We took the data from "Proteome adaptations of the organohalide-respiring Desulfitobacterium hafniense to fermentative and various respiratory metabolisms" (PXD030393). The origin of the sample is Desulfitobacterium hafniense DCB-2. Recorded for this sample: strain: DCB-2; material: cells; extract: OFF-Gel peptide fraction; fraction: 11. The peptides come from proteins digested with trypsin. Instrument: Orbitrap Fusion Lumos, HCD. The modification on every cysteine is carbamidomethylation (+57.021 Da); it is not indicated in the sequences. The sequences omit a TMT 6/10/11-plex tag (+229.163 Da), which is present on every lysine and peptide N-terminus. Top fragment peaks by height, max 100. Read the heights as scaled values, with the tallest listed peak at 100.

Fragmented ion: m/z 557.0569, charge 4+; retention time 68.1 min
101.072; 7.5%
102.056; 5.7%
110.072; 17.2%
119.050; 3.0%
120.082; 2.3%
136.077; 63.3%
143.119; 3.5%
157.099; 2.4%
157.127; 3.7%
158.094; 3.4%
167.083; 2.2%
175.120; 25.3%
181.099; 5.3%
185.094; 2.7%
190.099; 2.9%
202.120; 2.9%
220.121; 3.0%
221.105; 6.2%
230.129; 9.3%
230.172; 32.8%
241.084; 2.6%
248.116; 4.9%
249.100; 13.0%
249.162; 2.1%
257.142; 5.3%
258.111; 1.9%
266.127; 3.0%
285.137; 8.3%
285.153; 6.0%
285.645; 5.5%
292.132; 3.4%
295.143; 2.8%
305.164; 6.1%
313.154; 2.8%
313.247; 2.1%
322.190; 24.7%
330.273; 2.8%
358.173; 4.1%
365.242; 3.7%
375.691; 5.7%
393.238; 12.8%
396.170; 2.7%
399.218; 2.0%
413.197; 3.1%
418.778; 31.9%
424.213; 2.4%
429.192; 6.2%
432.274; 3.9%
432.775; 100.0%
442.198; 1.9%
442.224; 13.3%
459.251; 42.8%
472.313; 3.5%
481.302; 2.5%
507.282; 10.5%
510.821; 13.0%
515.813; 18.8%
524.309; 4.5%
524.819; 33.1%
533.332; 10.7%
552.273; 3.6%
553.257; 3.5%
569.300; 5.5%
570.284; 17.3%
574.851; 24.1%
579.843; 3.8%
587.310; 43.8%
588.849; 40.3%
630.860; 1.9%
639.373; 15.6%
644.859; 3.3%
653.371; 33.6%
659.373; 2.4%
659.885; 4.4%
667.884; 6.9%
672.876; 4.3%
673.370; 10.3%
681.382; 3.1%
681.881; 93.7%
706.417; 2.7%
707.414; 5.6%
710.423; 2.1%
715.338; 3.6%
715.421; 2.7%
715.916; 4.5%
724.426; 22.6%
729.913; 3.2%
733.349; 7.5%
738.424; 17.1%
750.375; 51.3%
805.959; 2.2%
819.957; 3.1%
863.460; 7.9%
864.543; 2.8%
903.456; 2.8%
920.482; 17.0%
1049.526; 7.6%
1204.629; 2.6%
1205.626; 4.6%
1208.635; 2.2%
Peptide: YNKPSQEGLYQHFR
ID confidence: 99%
Modified residues: only the fixed ones; Formula: C96[13C]8H155N25[15N]2O27; Calculated mass: 2224.1795 Da; Matched intensity: 77%; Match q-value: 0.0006; Taxon: Desulfitobacterium hafniense; Measured neutral mass: 2224.198 Da
Peak annotations:
y1 +R	175.120
y2 +F	322.190
y3 +H	459.251
y3++	230.129
y4 +Q	587.310
y5 +Y	750.375
y5++	375.691
y6 +L	863.460
y7 +G	920.482
y8 +E	1049.526
b1 +Y	393.238
b2 +N	507.282
b3 +K	864.543
b3++	432.775
b4++ +P	481.302
b5++ +S	524.819
b6++ +Q	588.849
b7++ +E	653.371
b8++ +G	681.881
b9++ +L	738.424
b10++ +Y	819.957
y1-NH3	158.094
y2-NH3	305.164
y3-NH3	442.224
y4-H2O	569.300
y4-NH3	570.284
y4-NH3++	285.645
y5-NH3	733.349
y7-NH3	903.456
b5-H2O++	515.813
b6-H2O++	579.843
b7-NH3++	644.859
b8-H2O++	672.876
b8-NH3++	673.370
b9-NH3++	729.913
a1	365.242
internal-PS-CO	157.099
internal-PS-H2O	167.083
internal-PS	185.094
internal-HF-CO	257.142
internal-QE	258.111
internal-QH	266.127
internal-HF	285.137
internal-YQ	292.132
internal-PSQ-H2O	295.143
internal-PSQ	313.154
internal-QHF	413.197
internal-YQH	429.192
internal-PSQE	442.198
internal-NK	472.313
immonium Q	101.072
immonium E	102.056
immonium H	110.072
immonium F	120.082
immonium Y	136.077
intact tag	230.172